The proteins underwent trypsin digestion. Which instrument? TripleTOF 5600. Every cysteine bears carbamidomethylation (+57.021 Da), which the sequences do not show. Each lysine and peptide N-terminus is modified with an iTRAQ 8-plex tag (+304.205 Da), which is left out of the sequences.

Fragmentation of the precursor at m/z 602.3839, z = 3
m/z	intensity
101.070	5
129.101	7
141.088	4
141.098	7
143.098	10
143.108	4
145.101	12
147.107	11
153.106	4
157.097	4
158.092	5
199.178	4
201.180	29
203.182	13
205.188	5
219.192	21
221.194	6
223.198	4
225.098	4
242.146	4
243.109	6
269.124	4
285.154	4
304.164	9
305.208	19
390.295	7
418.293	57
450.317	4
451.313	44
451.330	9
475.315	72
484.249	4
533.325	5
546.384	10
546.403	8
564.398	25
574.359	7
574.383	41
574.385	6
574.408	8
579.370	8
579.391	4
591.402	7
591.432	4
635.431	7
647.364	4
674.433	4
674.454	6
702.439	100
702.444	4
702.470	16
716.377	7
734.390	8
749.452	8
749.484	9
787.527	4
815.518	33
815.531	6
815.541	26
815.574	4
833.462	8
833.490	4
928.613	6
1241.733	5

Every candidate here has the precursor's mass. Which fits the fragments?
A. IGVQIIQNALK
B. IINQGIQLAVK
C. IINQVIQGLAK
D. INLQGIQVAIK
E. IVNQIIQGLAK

A, IGVQIIQNALK. Series b and y, matched ions: 11 for A, 2 for B, 3 for C, 5 for D and 3 for E.

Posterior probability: 0.99
Ion assignments: y1 451.313; y2 564.398; y3 635.431; y4 749.484; b1 418.293; b2 475.315; b3 574.385; b4 702.444; b5 815.531; b6 928.613; b9 1241.733; a1 390.295; a3 546.384; a5 787.527; int GVQ 285.154; immonium Q 101.070; intact tag 305.208